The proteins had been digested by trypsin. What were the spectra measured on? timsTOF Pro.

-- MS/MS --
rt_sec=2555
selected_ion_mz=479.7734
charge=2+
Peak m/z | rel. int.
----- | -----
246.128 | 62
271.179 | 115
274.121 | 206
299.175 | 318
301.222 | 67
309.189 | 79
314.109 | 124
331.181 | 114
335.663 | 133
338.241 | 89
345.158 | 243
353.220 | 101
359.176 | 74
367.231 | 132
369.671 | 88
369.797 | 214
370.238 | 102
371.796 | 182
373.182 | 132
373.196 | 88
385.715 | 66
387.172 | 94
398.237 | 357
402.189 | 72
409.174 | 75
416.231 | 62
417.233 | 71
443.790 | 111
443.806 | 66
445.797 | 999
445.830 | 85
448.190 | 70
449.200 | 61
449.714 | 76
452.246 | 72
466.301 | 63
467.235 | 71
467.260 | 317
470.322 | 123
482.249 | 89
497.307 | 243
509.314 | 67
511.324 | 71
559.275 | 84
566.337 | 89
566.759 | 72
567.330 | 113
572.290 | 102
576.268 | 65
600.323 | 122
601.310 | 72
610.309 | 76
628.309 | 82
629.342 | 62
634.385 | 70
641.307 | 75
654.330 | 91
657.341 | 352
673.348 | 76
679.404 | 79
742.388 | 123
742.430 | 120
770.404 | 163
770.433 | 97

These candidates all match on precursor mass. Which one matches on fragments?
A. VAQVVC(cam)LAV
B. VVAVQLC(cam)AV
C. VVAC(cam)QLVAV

A fits best.

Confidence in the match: probable
Fragment ions: 299.175 = b3; 398.237 = b4; 497.307 = b5; 657.341 = b6; 770.433 = b7; 271.179 = a3; 629.342 = a6; 742.430 = a7